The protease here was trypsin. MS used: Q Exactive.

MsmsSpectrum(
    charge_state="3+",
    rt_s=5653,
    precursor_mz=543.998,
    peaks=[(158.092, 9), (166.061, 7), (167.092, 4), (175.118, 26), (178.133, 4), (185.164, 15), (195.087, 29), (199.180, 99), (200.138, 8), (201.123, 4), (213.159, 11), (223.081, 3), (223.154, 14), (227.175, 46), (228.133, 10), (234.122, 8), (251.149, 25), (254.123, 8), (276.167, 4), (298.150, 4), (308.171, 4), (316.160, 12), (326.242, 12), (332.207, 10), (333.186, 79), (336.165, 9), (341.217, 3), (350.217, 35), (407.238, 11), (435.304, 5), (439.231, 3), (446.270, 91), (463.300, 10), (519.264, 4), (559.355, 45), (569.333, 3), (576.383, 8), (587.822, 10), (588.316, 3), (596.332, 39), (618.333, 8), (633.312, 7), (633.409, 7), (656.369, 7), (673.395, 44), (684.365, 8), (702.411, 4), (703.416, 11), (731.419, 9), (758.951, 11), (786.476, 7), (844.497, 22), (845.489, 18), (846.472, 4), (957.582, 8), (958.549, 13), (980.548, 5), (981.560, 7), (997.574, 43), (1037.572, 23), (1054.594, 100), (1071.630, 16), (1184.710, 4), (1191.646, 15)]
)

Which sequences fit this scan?
LLVLHGPNLNLLGTR
Certainty: 0.99

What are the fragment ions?
175.12 = y_1, 276.17 = y_2, 333.19 = y_3, 446.27 = y_4, 559.36 = y_5, 673.40 = y_6, 786.48 = y_7, 997.57 = y_9, 1054.59 = y_10, 1191.65 = y_11, 596.33 = y_11²⁺, 702.41 = y_13²⁺, 758.95 = y_14²⁺, 227.18 = b_2, 326.24 = b_3, 576.38 = b_5, 633.41 = b_6, 844.50 = b_8, 957.58 = b_9, 1071.63 = b_10, 1184.71 = b_11, 158.09 = y_1-NH3, 316.16 = y_3-NH3, 656.37 = y_6-NH3, 980.55 = y_9-NH3, 1037.57 = y_10-NH3, 587.82 = y_11-NH3²⁺, 199.18 = a_2, 167.09 = int. HG-CO, 185.16 = int. LV-CO, 195.09 = int. HG, 200.14 = int. NL-CO, 213.16 = int. LV, 223.15 = int. LH-CO, 228.13 = int. NL, 251.15 = int. LH, 308.17 = int. LHG, 341.22 = int. LNL, 350.22 = int. VLH, 407.24 = int. VLHG, 439.23 = int. PNLN, 463.30 = int. LVLH

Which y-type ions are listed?
y1, y2, y3, y4, y5, y6, y7, y9, y10, y11, y13 and y14.